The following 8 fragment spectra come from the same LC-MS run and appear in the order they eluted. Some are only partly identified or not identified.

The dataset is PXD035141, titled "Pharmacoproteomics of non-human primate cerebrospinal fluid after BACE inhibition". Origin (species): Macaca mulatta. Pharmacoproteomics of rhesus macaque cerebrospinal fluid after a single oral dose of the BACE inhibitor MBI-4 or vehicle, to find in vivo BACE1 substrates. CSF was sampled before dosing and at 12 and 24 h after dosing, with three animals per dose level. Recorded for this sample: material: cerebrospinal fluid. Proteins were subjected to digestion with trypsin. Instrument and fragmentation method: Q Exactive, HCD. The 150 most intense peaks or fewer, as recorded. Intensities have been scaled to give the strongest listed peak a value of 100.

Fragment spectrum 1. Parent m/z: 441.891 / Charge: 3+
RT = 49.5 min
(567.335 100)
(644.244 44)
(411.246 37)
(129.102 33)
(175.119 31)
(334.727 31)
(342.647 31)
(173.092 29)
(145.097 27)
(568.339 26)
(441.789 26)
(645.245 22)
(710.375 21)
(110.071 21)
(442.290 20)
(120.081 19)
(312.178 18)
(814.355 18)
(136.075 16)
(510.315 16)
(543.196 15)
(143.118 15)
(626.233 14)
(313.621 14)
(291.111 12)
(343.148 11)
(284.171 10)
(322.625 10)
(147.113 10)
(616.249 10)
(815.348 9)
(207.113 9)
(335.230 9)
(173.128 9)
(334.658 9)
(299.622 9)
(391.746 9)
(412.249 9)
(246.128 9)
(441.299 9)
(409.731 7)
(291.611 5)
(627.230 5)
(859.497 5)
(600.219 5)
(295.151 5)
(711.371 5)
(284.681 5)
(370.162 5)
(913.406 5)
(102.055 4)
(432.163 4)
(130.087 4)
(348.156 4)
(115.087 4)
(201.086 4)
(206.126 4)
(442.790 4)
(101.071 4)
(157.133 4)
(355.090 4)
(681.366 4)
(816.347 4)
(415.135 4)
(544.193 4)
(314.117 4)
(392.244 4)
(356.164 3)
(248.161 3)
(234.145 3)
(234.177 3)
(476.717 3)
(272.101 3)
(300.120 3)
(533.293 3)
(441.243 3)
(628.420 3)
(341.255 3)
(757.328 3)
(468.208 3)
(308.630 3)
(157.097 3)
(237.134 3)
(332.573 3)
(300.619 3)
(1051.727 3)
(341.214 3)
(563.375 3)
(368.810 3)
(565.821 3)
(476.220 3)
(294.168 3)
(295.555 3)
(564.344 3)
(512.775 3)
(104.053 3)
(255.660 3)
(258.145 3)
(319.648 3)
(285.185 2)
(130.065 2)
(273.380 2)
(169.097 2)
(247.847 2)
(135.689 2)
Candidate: C(pyrocam)RDQTLGVVHR
Probability: 70%
Runners-up: n/a
Matched peaks:
* 175.119 = y1
* 312.178 = y2
* 411.246 = y3
* 206.126 = y3^2
* 510.315 = y4
* 255.660 = y4^2
* 567.335 = y5
* 284.171 = y5^2
* 512.775 = y9^2
* 415.135 = b3
* 543.196 = b4
* 272.101 = b4^2
* 644.244 = b5
* 322.625 = b5^2
* 757.328 = b6
* 814.355 = b7
* 913.406 = b8
* 294.168 = y2-18
* 295.151 = y2-17
* 626.233 = b5-18
* 313.621 = b5-18^2
* 314.117 = b5-17^2
* 370.162 = b6-18^2
* 616.249 = a5
* 129.102 = int GV-28
* 157.097 = int GV
* 237.134 = int VH
* 101.071 = immonium Q
* 110.071 = immonium H
* 412.249 = y3+i
* 568.339 = y5+i
* 645.245 = b5+i

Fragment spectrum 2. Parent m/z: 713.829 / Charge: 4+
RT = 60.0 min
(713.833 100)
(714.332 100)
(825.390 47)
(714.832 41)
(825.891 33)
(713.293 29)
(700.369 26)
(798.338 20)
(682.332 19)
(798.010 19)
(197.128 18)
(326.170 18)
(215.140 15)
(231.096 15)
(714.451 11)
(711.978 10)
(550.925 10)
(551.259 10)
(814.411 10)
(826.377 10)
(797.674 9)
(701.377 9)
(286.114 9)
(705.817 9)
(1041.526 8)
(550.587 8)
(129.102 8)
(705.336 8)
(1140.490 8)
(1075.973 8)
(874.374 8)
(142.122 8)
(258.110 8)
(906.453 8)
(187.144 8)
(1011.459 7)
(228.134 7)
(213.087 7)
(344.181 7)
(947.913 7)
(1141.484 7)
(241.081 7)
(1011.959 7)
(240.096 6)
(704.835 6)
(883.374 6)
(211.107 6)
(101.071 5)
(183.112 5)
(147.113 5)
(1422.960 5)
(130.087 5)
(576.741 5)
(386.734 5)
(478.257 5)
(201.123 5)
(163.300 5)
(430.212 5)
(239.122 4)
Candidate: ITEVQEEQEDPYLNDRC(cam)RGGGPC(cam)K isolated at M+2
Probability: 90%
Runners-up: n/a
Calculated monoisotopic mass: 2849.2709 Da | Explained intensity: 31% | Bonds covered: 7 of 23 | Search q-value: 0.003
Matched peaks:
* 147.113 = y1
* 825.390 = y14^2
* 550.587 = y14^3
* 1011.459 = y17^2
* 1075.973 = y18^2
* 1140.490 = y19^2
* 215.140 = b2
* 344.181 = b3
* 129.102 = y1-18
* 130.087 = y1-17
* 874.374 = y8-17
* 197.128 = b2-18
* 326.170 = b3-18
* 682.332 = b6-18
* 187.144 = a2
* 101.071 = immonium Q
* 550.925 = y14^3+i
* 551.259 = y14^3+2i
* 825.891 = y14^2+i
* 1011.959 = y17^2+i

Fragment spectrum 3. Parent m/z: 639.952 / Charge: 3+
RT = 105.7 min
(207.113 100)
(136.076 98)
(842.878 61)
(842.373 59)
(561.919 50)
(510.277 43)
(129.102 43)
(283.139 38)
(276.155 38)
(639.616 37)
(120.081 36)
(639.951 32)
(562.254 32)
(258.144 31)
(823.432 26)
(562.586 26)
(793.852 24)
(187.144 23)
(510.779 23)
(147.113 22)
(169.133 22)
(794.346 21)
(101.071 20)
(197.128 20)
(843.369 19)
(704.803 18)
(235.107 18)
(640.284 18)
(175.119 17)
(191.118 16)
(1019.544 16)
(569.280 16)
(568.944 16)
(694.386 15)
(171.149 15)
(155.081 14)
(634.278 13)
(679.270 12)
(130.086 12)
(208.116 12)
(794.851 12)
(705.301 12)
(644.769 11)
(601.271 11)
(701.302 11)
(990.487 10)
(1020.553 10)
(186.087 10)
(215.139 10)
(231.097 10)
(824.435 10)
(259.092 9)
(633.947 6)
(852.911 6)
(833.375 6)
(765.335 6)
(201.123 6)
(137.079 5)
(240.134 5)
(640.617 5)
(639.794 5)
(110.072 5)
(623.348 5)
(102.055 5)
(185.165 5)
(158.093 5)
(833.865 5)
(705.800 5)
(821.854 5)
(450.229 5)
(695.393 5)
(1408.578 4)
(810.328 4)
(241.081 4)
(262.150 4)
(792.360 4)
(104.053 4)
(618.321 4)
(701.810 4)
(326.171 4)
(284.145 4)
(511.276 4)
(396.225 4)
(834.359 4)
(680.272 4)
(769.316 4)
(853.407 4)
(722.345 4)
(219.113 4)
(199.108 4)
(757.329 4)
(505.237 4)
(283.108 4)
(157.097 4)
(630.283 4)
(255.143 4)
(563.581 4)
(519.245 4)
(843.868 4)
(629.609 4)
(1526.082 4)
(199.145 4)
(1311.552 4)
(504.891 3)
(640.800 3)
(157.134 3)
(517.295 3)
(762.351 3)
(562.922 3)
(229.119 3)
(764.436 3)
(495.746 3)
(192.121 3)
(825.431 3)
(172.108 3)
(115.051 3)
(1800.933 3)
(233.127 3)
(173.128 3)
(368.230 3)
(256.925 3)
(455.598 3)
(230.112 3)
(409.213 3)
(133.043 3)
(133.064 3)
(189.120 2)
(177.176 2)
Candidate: none found

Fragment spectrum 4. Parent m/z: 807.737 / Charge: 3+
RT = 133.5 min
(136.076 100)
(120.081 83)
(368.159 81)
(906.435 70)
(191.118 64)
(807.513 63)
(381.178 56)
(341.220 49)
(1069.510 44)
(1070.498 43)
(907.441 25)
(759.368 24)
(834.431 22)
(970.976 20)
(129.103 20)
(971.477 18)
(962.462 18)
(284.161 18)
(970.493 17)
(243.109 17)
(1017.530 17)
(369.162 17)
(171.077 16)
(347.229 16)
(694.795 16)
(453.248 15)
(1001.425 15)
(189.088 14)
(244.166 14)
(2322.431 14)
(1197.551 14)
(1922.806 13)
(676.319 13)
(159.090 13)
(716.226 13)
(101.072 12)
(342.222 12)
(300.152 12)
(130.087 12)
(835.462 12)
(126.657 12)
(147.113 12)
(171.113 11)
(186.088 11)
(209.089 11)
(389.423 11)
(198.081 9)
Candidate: FGYLPPADPTTGQLQTQEELSK isolated at M+1
Probability: 80%
Runners-up: n/a
Matched peaks:
* 147.113 = y1
* 347.229 = y3
* 834.431 = y7
* 962.462 = y8
* 970.493 = y18^2
* 368.159 = b3
* 129.103 = y1-18
* 130.087 = y1-17
* 381.178 = int PPAD
* 101.072 = immonium Q
* 120.081 = immonium F
* 136.076 = immonium Y
* 369.162 = b3+i

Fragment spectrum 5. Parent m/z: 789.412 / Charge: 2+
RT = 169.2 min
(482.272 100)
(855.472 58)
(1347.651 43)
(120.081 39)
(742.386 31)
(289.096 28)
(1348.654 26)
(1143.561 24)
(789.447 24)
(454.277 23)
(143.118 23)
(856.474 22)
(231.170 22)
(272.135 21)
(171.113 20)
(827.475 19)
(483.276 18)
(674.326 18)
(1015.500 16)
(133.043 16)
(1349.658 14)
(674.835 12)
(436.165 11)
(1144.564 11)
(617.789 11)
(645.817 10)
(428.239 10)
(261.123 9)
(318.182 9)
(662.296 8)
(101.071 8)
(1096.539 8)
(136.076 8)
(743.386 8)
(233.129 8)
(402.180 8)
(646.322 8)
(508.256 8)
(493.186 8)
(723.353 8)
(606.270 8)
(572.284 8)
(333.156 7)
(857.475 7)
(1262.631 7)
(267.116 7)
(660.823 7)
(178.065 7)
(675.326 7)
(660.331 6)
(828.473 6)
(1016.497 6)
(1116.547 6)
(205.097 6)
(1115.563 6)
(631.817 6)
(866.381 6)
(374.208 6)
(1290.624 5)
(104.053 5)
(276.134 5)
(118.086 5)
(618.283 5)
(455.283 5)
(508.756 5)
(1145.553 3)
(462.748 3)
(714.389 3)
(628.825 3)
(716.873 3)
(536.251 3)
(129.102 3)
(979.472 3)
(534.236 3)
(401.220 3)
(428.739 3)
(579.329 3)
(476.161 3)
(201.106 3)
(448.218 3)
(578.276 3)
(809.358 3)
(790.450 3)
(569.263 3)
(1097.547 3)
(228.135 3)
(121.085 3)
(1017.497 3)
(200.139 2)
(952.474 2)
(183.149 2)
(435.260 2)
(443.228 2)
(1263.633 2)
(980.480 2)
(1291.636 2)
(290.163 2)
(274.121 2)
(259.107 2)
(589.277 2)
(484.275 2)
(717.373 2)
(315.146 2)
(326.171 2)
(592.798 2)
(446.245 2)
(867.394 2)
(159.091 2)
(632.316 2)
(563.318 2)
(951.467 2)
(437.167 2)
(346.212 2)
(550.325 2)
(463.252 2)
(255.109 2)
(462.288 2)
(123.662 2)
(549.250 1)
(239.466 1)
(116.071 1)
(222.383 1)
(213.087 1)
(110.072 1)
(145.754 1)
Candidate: RDPLPYIC(cam)QFGIV
Probability: 99%
Runners-up: n/a
Calculated monoisotopic mass: 1576.8072 Da | Explained intensity: 80% | Bonds covered: 10 of 12 | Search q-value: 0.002
Matched peaks:
* 118.086 = y1
* 231.170 = y2
* 435.260 = y4
* 563.318 = y5
* 723.353 = y6
* 1096.539 = y9
* 272.135 = b2
* 482.272 = b4
* 579.329 = b5
* 742.386 = b6
* 855.472 = b7
* 428.239 = b7^2
* 1015.500 = b8
* 508.256 = b8^2
* 1143.561 = b9
* 572.284 = b9^2
* 1290.624 = b10
* 645.817 = b10^2
* 1347.651 = b11
* 674.326 = b11^2
* 255.109 = b2-17
* 454.277 = a4
* 714.389 = a6
* 827.475 = a7
* 1115.563 = a9
* 1262.631 = a10
* 143.118 = int GI-28
* 171.113 = int GI
* 205.097 = int FG
* 213.087 = int DP
* 233.129 = int PY-28
* 261.123 = int PY
* 274.121 = int IC(cam)
* 276.134 = int QF
* 289.096 = int C(cam)Q
* 318.182 = int FGI
* 326.171 = int DPL
* 333.156 = int QFG
* 374.208 = int LPY
* 402.180 = int IC(cam)Q
* 436.165 = int C(cam)QF
* 493.186 = int C(cam)QFG
* 534.236 = int PYIC(cam)
* 549.250 = int IC(cam)QF
* 662.296 = int PYIC(cam)Q
* 101.071 = immonium Q
* 120.081 = immonium F
* 133.043 = immonium C(cam)
* 136.076 = immonium Y
* 121.085 = immonium F+i
* 428.739 = b7^2+i
* 437.167 = int C(cam)QF+i
* 455.283 = a4+i
* 483.276 = b4+i
* 484.275 = b4+2i
* 508.756 = b8^2+i
* 646.322 = b10^2+i
* 743.386 = b6+i
* 828.473 = a7+i
* 856.474 = b7+i
* 857.475 = b7+2i
* 1016.497 = b8+i
* 1017.497 = b8+2i
* 1097.547 = y9+i
* 1144.564 = b9+i
* 1263.633 = a10+i
* 1291.636 = b10+i
* 1348.654 = b11+i
* 1349.658 = b11+2i

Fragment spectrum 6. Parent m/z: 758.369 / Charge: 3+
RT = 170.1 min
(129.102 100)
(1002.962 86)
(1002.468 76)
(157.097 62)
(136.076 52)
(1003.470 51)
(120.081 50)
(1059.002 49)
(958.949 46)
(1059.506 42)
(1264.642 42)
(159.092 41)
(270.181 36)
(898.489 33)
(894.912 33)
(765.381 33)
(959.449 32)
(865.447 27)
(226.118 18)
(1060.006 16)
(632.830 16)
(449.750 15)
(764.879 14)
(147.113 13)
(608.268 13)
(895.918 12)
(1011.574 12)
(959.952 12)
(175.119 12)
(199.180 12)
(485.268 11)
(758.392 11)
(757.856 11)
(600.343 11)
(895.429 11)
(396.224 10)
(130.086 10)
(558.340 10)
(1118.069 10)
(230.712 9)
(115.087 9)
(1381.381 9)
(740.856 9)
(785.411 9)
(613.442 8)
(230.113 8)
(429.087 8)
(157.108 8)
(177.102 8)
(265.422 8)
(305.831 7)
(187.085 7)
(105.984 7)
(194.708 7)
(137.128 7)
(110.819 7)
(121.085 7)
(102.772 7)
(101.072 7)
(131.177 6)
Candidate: (carb)-IISGAMEPDREYYFGQVVR
Probability: 40%
Runners-up: n/a
Matched peaks:
* 175.119 = y1
* 558.340 = y5
* 764.879 = y12^2
* 894.912 = y14^2
* 958.949 = y16^2
* 1002.468 = y17^2
* 1059.002 = y18^2
* 157.097 = b1
* 270.181 = b2
* 485.268 = b5
* 157.108 = y1-18
* 396.224 = b4-18
* 129.102 = a1
* 101.072 = immonium Q
* 120.081 = immonium F
* 136.076 = immonium Y
* 121.085 = immonium F+i
* 959.449 = y16^2+i
* 959.952 = y16^2+2i
* 1002.962 = y17^2+i
* 1003.470 = y17^2+2i
* 1059.506 = y18^2+i
* 1060.006 = y18^2+2i

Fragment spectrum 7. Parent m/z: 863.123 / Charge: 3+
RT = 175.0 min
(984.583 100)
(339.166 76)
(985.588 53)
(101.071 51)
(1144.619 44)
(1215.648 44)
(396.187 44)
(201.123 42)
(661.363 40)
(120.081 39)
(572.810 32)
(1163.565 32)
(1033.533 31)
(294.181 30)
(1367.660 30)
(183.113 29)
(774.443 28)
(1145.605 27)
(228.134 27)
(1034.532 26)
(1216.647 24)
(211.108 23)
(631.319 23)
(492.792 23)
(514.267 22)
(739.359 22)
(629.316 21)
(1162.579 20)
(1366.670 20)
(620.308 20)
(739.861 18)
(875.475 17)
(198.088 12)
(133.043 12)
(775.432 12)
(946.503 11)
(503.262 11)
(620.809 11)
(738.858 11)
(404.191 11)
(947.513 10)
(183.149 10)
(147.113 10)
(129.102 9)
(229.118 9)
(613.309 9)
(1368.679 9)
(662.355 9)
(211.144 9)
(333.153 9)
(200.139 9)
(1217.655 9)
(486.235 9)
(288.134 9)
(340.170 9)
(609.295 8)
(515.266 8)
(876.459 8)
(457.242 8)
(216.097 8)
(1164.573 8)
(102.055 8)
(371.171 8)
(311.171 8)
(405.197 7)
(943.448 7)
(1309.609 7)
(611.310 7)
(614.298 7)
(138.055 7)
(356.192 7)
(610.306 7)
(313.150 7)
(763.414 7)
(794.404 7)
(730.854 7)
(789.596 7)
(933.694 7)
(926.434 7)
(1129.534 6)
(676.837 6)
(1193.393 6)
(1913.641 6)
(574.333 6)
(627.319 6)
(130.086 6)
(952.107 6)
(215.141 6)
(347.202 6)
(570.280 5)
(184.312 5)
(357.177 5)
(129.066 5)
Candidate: QVQFQPNTVNTLAC(cam)PLLSNLATR isolated at M+2
Probability: 99%
Runners-up: n/a
Calculated monoisotopic mass: 2584.3432 Da | Explained intensity: 58% | Bonds covered: 12 of 22 | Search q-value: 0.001
Matched peaks:
* 347.202 = y3
* 574.333 = y5
* 661.363 = y6
* 774.443 = y7
* 984.583 = y9
* 492.792 = y9^2
* 1144.619 = y10
* 572.810 = y10^2
* 1215.648 = y11
* 228.134 = b2
* 356.192 = b3
* 503.262 = b4
* 631.319 = b5
* 943.448 = b8
* 763.414 = y14-18^2
* 1033.533 = y19-17^2
* 211.108 = b2-17
* 339.166 = b3-17
* 486.235 = b4-17
* 613.309 = b5-18
* 614.298 = b5-17
* 926.434 = b8-17
* 101.071 = a1
* 200.139 = a2
* 183.113 = int TV-18
* 183.149 = int PL-28
* 198.088 = int NT-18
* 201.123 = int TV
* 211.144 = int PL
* 215.141 = int TL
* 216.097 = int NT
* 313.150 = int PNT
* 371.171 = int C(cam)PL
* 404.191 = int QFQ
* 120.081 = immonium F
* 133.043 = immonium C(cam)
* 340.170 = b3-17+i
* 985.588 = y9+i
* 1216.647 = y11+i
* 1217.655 = y11+2i

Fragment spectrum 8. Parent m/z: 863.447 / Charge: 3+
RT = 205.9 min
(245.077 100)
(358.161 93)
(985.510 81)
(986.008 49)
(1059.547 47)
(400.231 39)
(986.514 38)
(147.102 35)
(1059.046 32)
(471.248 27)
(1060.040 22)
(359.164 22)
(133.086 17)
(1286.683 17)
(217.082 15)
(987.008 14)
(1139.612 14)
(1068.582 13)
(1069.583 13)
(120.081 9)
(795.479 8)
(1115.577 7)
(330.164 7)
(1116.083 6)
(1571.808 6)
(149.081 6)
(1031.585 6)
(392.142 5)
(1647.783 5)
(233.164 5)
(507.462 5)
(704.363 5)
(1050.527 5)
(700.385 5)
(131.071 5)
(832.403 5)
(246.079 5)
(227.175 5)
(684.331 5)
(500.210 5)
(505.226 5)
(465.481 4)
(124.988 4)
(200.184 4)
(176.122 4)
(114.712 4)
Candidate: DELLFPSWEALFAGSEGPLKPGAR isolated at M+1
Probability: 90%
Runners-up: n/a
Calculated monoisotopic mass: 2586.3118 Da | Explained intensity: 84% | Bonds covered: 10 of 23 | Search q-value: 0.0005
Matched peaks:
* 400.231 = y4
* 795.479 = y8
* 1068.582 = y11
* 1139.612 = y12
* 1286.683 = y13
* 700.385 = y14^2
* 985.510 = y19^2
* 1059.046 = y20^2
* 1115.577 = y21^2
* 245.077 = b2
* 358.161 = b3
* 471.248 = b4
* 1050.527 = y20-17^2
* 217.082 = a2
* 330.164 = a3
* 227.175 = int LL
* 500.210 = int PSWE
* 684.331 = int PSWEAL
* 120.081 = immonium F
* 246.079 = b2+i
* 359.164 = b3+i
* 986.008 = y19^2+i
* 986.514 = y19^2+2i
* 987.008 = y19^2+3i
* 1059.547 = y20^2+i
* 1060.040 = y20^2+2i
* 1069.583 = y11+i
* 1116.083 = y21^2+i